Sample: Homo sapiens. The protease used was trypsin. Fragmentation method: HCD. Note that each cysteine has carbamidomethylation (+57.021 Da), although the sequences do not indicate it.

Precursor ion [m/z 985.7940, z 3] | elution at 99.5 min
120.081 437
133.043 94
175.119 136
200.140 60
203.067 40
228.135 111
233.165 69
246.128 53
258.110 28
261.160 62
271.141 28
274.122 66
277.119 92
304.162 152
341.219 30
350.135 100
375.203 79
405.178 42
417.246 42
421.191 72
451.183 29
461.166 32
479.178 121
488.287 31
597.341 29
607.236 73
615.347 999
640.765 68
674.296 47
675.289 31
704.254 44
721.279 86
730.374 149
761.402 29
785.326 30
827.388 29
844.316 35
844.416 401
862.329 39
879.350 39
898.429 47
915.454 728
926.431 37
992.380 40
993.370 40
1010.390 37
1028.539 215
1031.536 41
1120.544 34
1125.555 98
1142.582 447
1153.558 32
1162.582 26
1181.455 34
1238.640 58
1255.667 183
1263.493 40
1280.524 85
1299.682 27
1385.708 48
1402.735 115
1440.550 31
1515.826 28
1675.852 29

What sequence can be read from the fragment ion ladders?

The neutral mass calculated from the precursor m/z 985.7940 and charge 3+ is 2954.360 Da.

Take water plus a proton (19.018) as the start and read the y series from the C-terminus:
y1 175.119: +156.101 = R
y2 304.162: +129.043 = E
y3 417.246: +113.084 = L/I
y5 615.347: +198.101 = a gap, perhaps P + T
y6 730.374: +115.027 = D
y7 844.416: +114.042 = N
y8 915.454: +71.038 = A
y9 1028.539: +113.085 = L/I
y10 1142.582: +114.043 = N
y11 1255.667: +113.085 = L/I
y12 1402.735: +147.068 = F
y13 1515.826: +113.091 = L/I
y14 1675.852: +160.026 = C(+57.02)
Step from the last y ion to MH+: 1279.52 = a gap, left open

b series, N-terminal end first, starting from the mass of a proton (1.007):
b2 203.067: +202.060 = a gap, perhaps A + M, or D + S
b3 350.135: +147.068 = F
b4 479.178: +129.043 = E
b5 607.236: +128.058 = Q
b6 721.279: +114.043 = N
b8 879.350: +158.071 = a gap, perhaps A + S, or G + T
b9 1010.390: +131.040 = M
b11 1181.455: +171.065 = a gap, perhaps G + N
b12 1280.524: +99.069 = V
b13 1440.550: +160.026 = C(+57.02)

Result: (202.060 Da)FEQN(158.071 Da)M(171.065 Da)VCLFLNLAND(198.101 Da)LER, incomplete where a mass is shown. Leu and Ile weigh the same, so both are written L.

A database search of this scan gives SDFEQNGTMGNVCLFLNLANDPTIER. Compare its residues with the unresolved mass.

The gap of 202.060 is SD, calculated 202.059.
The gap of 158.071 is GT, calculated 158.069.
The gap of 171.065 is GN, calculated 171.064.
The gap of 198.101 is PT, calculated 198.100.
The peptide's calculated mass is 2954.354 Da.

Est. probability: 0.99
Peak labels: {"175.119": "y1", "304.162": "y2", "417.246": "y3", "615.347": "y5", "730.374": "y6", "844.416": "y7", "915.454": "y8", "1028.539": "y9", "1142.582": "y10", "1255.667": "y11", "1402.735": "y12", "1515.826": "y13", "1675.852": "y14", "203.067": "b2", "350.135": "b3", "479.178": "b4", "607.236": "b5", "721.279": "b6", "879.350": "b8", "1010.390": "b9", "1181.455": "b11", "1280.524": "b12", "1440.550": "b13", "597.341": "y5-H2O", "827.388": "y7-NH3", "898.429": "y8-NH3", "1125.555": "y10-NH3", "1238.640": "y11-NH3", "1385.708": "y12-NH3", "461.166": "b4-H2O", "704.254": "b6-NH3", "862.329": "b8-NH3", "992.380": "b9-H2O", "993.370": "b9-NH3", "1263.493": "b12-NH3", "451.183": "a4", "200.140": "int. LN-CO", "228.135": "int. LN", "233.165": "int. LF-CO", "246.128": "int. CL-CO", "258.110": "int. EQ", "261.160": "int. LF", "271.141": "int. GNV", "274.122": "int. CL", "277.119": "int. FE", "341.219": "int. LNL", "375.203": "int. FLN", "405.178": "int. FEQ", "421.191": "int. CLF", "488.287": "int. LFLN", "120.081": "imm F", "133.043": "imm C(cam)"}